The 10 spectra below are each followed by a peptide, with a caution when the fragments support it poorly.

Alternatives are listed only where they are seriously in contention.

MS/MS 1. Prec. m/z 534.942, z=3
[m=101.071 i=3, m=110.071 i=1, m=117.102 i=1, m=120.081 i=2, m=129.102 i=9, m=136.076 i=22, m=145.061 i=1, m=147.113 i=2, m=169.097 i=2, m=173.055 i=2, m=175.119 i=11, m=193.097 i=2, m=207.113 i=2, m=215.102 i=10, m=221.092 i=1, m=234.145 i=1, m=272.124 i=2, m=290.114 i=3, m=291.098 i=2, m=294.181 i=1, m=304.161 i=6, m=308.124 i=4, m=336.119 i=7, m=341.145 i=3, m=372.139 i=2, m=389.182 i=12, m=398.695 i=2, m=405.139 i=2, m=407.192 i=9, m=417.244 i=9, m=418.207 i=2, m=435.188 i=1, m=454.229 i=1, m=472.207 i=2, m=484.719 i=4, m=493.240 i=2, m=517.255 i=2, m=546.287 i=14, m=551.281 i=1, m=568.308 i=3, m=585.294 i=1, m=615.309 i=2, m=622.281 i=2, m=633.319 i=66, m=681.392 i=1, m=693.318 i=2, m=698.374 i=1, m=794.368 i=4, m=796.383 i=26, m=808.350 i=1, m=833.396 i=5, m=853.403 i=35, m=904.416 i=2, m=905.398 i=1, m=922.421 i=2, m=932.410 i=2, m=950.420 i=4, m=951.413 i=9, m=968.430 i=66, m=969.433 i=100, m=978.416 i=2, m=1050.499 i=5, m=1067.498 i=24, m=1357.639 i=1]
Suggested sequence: KVPDQLQTAEGW(ox)SK (confidence 40%)
Measured neutral mass: 1601.804 Da
Fragment matches:
m/z 101.07: imm. Q
m/z 129.10: y1-H2O
m/z 147.11: y1
m/z 234.15: y2
m/z 418.21: y3-H2O
m/z 493.24: y4
m/z 551.28: b5-NH3
m/z 568.31: b5
m/z 622.28: y5
m/z 681.39: b6
m/z 693.32: y6
m/z 794.37: y7
m/z 904.42: y8-H2O
m/z 905.40: y8-NH3
m/z 922.42: y8
m/z 1357.64: y12-H2O

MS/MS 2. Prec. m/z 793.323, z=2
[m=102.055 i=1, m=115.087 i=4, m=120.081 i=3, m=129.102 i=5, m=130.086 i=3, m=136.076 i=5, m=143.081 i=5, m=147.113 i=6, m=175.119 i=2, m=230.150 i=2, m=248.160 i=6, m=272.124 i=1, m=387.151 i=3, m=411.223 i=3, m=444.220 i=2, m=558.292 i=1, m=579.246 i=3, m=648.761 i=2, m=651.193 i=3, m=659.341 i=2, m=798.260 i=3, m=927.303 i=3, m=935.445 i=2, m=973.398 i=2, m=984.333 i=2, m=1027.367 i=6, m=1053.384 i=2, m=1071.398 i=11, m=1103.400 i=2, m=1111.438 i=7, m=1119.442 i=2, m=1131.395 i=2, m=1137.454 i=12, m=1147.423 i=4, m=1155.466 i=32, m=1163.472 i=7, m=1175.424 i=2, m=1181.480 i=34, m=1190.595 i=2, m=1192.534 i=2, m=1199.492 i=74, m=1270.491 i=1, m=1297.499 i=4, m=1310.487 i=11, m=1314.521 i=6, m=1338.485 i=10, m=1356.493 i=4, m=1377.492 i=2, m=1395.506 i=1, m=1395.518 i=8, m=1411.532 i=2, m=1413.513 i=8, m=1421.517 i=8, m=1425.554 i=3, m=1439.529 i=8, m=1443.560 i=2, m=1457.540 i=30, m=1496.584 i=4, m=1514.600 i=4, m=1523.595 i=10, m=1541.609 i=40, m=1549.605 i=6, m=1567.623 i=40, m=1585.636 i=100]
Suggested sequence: AAEDPEFETFYTK with a calcium ion in place of two protons (+37.947 Da); the site is not settled (confidence 90%)
Measured neutral mass: 1584.631 Da
Fragment matches:
m/z 102.06: imm. E
m/z 115.09: a2
m/z 120.08: imm. F
m/z 129.10: y1-H2O
m/z 130.09: y1-NH3
m/z 136.08: imm. Y
m/z 143.08: b2
m/z 147.11: y1
m/z 230.15: y2-H2O
m/z 248.16: y2
m/z 272.12: b3
m/z 387.15: b4
m/z 411.22: y3
m/z 558.29: y4
m/z 648.76: y10-H2O(2+)
m/z 651.19: b6
m/z 659.34: y5
m/z 798.26: b7
m/z 927.30: b8
m/z 935.45: y7
m/z 1147.42: a10
m/z 1175.42: b10
m/z 1181.48: y9-H2O
m/z 1199.49: y9
m/z 1297.50: y10-NH3
m/z 1310.49: a11
m/z 1314.52: y10
m/z 1338.49: b11
m/z 1411.53: a12
m/z 1421.52: b12-H2O
m/z 1425.55: y11-H2O
m/z 1439.53: b12
m/z 1443.56: y11
m/z 1496.58: y12-H2O
m/z 1514.60: y12
m/z 1585.64: p

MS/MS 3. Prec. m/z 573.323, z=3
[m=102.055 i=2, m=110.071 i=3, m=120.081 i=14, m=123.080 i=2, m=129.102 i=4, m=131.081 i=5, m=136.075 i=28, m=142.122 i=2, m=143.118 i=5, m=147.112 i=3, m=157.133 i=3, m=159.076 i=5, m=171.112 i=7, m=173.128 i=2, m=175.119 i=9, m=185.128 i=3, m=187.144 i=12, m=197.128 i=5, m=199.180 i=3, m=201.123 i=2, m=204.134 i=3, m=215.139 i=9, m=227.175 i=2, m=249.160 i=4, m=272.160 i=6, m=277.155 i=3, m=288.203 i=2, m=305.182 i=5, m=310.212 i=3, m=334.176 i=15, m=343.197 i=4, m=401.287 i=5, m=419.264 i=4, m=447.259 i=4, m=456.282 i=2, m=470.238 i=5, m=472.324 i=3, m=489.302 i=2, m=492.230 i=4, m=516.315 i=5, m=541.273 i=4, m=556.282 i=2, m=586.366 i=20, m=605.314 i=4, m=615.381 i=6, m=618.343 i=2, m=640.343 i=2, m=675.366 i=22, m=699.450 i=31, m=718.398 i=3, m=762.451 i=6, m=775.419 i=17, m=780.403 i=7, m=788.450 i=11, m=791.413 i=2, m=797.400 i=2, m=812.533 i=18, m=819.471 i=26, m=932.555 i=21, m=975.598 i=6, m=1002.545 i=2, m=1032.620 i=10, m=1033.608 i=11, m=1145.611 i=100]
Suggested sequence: SALAILM(ox)NLGLIEESK (confidence 90%)
Mods: oxidation on M7
Monoisotopic mass: 1716.9332 Da
Measured neutral mass: 1716.947 Da
Fragment matches:
m/z 102.06: imm. E
m/z 129.10: y1-H2O
m/z 131.08: a2
m/z 147.11: y1
m/z 159.08: b2
m/z 272.16: b3
m/z 343.20: b4
m/z 456.28: b5
m/z 492.23: y4
m/z 605.31: y5
m/z 718.40: y6
m/z 775.42: y7
m/z 1002.55: y9

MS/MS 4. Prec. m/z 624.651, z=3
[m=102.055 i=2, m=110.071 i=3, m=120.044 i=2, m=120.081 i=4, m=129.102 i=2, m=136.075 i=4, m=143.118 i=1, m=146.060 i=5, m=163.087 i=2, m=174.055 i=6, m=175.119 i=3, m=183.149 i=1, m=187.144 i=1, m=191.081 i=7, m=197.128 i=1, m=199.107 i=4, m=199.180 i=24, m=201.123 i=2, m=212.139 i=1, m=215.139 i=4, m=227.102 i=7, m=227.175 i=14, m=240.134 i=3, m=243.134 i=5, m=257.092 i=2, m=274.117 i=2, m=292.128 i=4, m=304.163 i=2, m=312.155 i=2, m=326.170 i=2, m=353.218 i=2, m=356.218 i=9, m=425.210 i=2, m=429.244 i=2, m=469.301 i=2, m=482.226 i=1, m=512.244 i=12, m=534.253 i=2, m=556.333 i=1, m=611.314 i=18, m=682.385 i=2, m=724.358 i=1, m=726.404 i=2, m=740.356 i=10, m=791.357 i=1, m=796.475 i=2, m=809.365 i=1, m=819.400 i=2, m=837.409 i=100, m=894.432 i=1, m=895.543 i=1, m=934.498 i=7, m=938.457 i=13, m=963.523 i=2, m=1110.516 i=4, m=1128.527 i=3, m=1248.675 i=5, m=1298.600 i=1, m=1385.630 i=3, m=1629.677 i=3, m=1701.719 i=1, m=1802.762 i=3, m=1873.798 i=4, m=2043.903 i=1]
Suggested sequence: LLELSSTW(kyn)TPEVSSYR (confidence 90%)
Mods: oxidation to kynurenine on W8
Monoisotopic mass: 1870.9313 Da
Measured neutral mass: 1870.931 Da
Fragment matches:
m/z 102.06: imm. E
m/z 136.08: imm. Y
m/z 175.12: y1
m/z 199.11: int. TP
m/z 199.18: a2
m/z 201.12: int. LS
m/z 215.14: int. LE-CO
m/z 227.10: int. PE
m/z 227.18: b2
m/z 243.13: int. LE
m/z 274.12: int. TW(kyn)-H2O
m/z 292.13: int. TW(kyn)
m/z 326.17: int. PEV
m/z 356.22: b3
m/z 425.21: y3
m/z 469.30: b4
m/z 512.24: y4
m/z 556.33: b5
m/z 611.31: y5
m/z 726.40: b7-H2O
m/z 740.36: y6
m/z 819.40: y7-H2O
m/z 837.41: y7
m/z 938.46: y8
m/z 1110.52: y9-H2O
m/z 1128.53: y9
m/z 1298.60: y11-H2O
m/z 1385.63: y12-H2O

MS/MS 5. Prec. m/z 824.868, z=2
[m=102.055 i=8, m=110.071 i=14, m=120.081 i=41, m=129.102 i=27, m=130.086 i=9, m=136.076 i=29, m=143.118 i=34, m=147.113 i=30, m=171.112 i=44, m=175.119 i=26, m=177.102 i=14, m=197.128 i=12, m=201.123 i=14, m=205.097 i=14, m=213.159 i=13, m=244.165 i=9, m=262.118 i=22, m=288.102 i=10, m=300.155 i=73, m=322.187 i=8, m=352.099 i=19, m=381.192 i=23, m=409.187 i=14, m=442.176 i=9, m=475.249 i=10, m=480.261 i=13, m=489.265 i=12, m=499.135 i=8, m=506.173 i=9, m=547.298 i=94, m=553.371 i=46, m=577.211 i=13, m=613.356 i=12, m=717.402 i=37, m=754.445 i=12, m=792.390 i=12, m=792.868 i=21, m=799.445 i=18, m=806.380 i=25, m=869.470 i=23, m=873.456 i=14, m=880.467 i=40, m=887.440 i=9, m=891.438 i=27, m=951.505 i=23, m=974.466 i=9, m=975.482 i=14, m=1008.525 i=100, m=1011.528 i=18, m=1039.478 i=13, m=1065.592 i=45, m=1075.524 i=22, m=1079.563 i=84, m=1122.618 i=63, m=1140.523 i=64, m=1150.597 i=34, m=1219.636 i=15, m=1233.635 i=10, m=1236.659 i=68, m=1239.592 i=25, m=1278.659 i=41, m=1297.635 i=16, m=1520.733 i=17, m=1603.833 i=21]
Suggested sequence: MGM(diox)M(ox)AAGAYGLPQFR (confidence 75%); alternatively M(diox)GMM(ox)AAGAYGLPQFR (confidence 15%)
The peaks do not settle the modification site.
Measured neutral mass: 1647.721 Da
Fragment matches, taking the likeliest candidate:
m/z 120.08: imm. F
m/z 136.08: imm. Y
m/z 175.12: y1
m/z 322.19: y2
m/z 352.10: b3
m/z 499.14: b4
m/z 506.17: b5-CH4SO
m/z 547.30: y4
m/z 577.21: b6-CH4SO
m/z 717.40: y6
m/z 792.87: p-CH4SO(2+)
m/z 880.47: y7
m/z 951.51: y8
m/z 1008.53: y9
m/z 1079.56: y10
m/z 1150.60: y11
m/z 1233.64: y12-CH4SO
m/z 1297.64: y12

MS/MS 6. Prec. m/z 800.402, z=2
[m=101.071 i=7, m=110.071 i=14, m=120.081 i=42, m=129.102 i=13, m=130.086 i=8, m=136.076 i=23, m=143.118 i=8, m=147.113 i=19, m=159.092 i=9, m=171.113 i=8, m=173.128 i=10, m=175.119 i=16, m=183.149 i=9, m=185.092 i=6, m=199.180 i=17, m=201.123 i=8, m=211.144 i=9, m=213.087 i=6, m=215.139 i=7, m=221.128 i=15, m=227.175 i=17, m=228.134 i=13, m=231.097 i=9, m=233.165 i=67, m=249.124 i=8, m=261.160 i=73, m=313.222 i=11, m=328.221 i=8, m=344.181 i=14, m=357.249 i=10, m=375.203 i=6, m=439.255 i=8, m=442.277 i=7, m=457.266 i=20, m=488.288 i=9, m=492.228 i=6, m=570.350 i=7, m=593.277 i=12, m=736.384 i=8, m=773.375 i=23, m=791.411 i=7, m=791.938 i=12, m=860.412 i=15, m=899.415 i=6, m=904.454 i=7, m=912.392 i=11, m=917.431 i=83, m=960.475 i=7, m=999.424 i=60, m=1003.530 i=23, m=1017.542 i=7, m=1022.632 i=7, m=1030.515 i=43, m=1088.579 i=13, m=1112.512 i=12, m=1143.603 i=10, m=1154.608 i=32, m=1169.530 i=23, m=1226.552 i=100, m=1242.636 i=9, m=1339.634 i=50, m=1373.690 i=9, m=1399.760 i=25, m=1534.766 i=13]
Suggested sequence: LFIGGISW(kyn)ETSEEK (confidence 90%)
Mods: oxidation to kynurenine on W8
Monoisotopic mass: 1598.7828 Da
Measured neutral mass: 1598.789 Da
Fragment matches:
m/z 120.08: imm. F
m/z 129.10: y1-H2O
m/z 130.09: y1-NH3
m/z 143.12: int. IG-CO
m/z 147.11: y1
m/z 159.09: imm. W
m/z 171.11: int. IG
m/z 173.13: int. IS-CO
m/z 201.12: int. IS
m/z 213.09: int. ET-H2O
m/z 228.13: int. IGG
m/z 231.10: int. ET
m/z 233.17: a2
m/z 261.16: b2
m/z 375.20: int. FIGG
m/z 488.29: b5
m/z 492.23: y4
m/z 593.28: y5
m/z 912.39: y7
m/z 999.42: y8
m/z 1112.51: y9
m/z 1169.53: y10
m/z 1226.55: y11
m/z 1339.63: y12

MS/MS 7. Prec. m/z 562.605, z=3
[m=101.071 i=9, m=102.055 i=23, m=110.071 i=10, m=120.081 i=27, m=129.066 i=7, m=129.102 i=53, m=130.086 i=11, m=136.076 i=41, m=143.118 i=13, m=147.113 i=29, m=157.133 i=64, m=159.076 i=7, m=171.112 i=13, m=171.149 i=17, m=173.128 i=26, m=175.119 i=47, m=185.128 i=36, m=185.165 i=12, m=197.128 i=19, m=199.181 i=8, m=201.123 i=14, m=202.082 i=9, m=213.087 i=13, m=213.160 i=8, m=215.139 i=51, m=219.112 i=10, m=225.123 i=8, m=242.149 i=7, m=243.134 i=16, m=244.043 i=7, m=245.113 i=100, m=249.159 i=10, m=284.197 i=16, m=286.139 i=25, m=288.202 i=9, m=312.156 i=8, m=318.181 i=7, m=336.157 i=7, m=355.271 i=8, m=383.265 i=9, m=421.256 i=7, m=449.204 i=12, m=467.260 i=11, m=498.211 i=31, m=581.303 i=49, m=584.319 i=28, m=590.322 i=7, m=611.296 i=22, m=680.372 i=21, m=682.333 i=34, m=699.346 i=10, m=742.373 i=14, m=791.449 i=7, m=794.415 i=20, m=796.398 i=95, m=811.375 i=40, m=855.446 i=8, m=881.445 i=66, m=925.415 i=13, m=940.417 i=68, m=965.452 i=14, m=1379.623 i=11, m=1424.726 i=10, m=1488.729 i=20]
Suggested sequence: LKENGAEM(ox)PDYFVR as its M+1 isotope (confidence 90%)
Mods: oxidation on M8
Monoisotopic mass: 1683.7927 Da
Measured neutral mass: 1684.793 Da (M+1 peak)
Fragment matches:
m/z 102.06: imm. E
m/z 120.08: imm. F
m/z 136.08: imm. Y
m/z 175.12: y1
m/z 421.26: y3
m/z 467.26: b4-H2O
m/z 584.32: y4
m/z 699.35: y5
m/z 742.37: b7
m/z 796.40: y6
m/z 925.42: y7-H2O
m/z 1379.62: y12-CH4SO

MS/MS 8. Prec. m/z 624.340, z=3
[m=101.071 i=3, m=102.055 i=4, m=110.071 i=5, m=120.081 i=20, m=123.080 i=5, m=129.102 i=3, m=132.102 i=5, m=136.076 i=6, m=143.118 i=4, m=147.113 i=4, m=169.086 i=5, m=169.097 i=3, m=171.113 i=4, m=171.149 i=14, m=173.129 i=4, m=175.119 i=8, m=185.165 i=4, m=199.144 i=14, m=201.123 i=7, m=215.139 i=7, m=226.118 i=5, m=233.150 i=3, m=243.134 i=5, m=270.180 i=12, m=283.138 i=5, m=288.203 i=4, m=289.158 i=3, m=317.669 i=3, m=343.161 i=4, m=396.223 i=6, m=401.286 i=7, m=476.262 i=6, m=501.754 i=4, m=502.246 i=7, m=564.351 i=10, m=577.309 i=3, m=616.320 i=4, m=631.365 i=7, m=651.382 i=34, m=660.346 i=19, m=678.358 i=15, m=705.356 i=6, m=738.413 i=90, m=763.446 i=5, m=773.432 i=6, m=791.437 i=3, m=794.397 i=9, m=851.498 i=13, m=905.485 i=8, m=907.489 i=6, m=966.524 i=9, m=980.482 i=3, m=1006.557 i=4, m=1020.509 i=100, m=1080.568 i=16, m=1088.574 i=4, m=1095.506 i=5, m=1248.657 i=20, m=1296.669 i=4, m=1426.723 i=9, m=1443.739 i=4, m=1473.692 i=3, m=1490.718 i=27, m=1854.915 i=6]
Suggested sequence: PQLHTTINDLSSYLLR (confidence 99%)
Mods: none
Monoisotopic mass: 1869.9949 Da
Measured neutral mass: 1869.998 Da
Fragment matches:
m/z 101.07: imm. Q
m/z 110.07: imm. H
m/z 136.08: imm. Y
m/z 173.13: int. LS-CO
m/z 175.12: y1
m/z 201.12: int. LS
m/z 215.14: int. TI
m/z 226.12: b2
m/z 288.20: y2
m/z 289.16: b5(2+)
m/z 343.16: int. IND
m/z 396.22: b7(2+)
m/z 401.29: y3
m/z 476.26: b4
m/z 501.75: b9-H2O(2+)
m/z 502.25: b9-NH3(2+)
m/z 564.35: y4
m/z 577.31: b5
m/z 651.38: y5
m/z 660.35: b6-H2O
m/z 678.36: b6
m/z 738.41: y6
m/z 763.45: a7
m/z 773.43: b7-H2O
m/z 791.44: b7
m/z 851.50: y7
m/z 905.49: b8
m/z 966.52: y8
m/z 1020.51: b9
m/z 1080.57: y9

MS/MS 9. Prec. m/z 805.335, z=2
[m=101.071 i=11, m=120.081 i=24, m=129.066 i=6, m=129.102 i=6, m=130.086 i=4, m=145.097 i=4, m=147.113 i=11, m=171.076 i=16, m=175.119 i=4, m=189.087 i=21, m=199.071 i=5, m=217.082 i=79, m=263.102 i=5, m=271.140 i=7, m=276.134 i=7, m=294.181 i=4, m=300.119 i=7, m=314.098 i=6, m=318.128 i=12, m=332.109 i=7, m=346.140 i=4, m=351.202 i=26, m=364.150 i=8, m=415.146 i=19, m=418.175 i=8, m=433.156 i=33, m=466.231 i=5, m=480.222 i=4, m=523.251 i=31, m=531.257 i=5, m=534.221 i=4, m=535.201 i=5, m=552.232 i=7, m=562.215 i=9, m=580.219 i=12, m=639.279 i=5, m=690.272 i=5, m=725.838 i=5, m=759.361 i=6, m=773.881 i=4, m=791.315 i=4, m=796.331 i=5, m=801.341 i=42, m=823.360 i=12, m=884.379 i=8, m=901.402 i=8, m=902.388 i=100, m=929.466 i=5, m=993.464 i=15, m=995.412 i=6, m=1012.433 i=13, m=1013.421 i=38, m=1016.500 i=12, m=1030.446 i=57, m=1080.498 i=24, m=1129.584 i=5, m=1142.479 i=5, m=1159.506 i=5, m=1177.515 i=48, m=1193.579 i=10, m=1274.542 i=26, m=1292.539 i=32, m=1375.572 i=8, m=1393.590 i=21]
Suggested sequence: TDTDFQTYN(deam)GDGFK (confidence 99%)
Mods: deamidation on N9
Monoisotopic mass: 1608.6580 Da
Measured neutral mass: 1608.655 Da
Fragment matches:
m/z 101.07: imm. Q
m/z 120.08: imm. F
m/z 129.10: y1-H2O
m/z 130.09: y1-NH3
m/z 147.11: y1
m/z 189.09: a2
m/z 199.07: b2-H2O
m/z 217.08: b2
m/z 263.10: int. DF
m/z 276.13: int. FQ
m/z 294.18: y2
m/z 300.12: b3-H2O
m/z 314.10: int. DTD-H2O
m/z 318.13: b3
m/z 332.11: int. DTD
m/z 346.14: int. TDF-H2O
m/z 351.20: y3
m/z 364.15: int. TDF
m/z 415.15: b4-H2O
m/z 433.16: b4
m/z 466.23: y4
m/z 523.25: y5
m/z 552.23: a5
m/z 562.22: b5-H2O
m/z 580.22: b5
m/z 690.27: b6-H2O
m/z 791.32: b7-H2O
m/z 796.33: p-H2O(2+)
m/z 801.34: y7
m/z 884.38: y8-H2O
m/z 902.39: y8
m/z 1012.43: y9-H2O
m/z 1013.42: y9-NH3
m/z 1030.45: y9
m/z 1159.51: y10-H2O
m/z 1177.52: y10
m/z 1274.54: y11-H2O
m/z 1292.54: y11
m/z 1375.57: y12-H2O
m/z 1393.59: y12

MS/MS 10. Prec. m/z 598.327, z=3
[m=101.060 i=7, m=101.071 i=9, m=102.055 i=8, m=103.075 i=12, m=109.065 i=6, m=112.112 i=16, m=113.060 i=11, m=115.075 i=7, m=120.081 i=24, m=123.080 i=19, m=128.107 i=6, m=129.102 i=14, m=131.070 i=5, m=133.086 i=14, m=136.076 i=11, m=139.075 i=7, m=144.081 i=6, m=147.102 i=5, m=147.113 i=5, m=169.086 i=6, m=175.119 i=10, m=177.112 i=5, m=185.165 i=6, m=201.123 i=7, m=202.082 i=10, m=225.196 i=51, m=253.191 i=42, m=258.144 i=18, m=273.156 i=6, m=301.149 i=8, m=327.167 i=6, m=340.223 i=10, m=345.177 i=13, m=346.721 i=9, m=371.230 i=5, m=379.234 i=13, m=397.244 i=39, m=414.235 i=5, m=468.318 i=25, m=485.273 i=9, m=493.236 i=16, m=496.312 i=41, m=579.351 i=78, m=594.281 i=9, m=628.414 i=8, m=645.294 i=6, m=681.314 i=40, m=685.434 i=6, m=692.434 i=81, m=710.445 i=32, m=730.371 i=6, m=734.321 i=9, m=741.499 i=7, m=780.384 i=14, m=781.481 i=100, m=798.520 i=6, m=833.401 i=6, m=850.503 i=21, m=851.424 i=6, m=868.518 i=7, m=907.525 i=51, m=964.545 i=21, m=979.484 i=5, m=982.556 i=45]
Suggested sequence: SGLLWAALQAVSTGSSSR as its M+2 isotope (confidence 90%)
Mods: none
Monoisotopic mass: 1789.9323 Da
Measured neutral mass: 1791.959 Da (M+2 peak)
Fragment matches:
m/z 101.07: imm. Q
m/z 175.12: y1
m/z 258.14: b3
m/z 371.23: b4
m/z 493.24: y5
m/z 594.28: y6
m/z 681.31: y7
m/z 780.38: y8
m/z 833.40: y9-H2O
m/z 851.42: y9
m/z 979.48: y10

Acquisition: The origin of the sample is Nicotiana benthamiana. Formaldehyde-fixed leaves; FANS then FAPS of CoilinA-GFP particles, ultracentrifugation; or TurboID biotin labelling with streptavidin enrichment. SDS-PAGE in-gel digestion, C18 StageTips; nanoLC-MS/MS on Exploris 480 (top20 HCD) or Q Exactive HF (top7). Proteins were subjected to digestion with trypsin. The software merged each recognised isotope cluster into one peak at charge 1.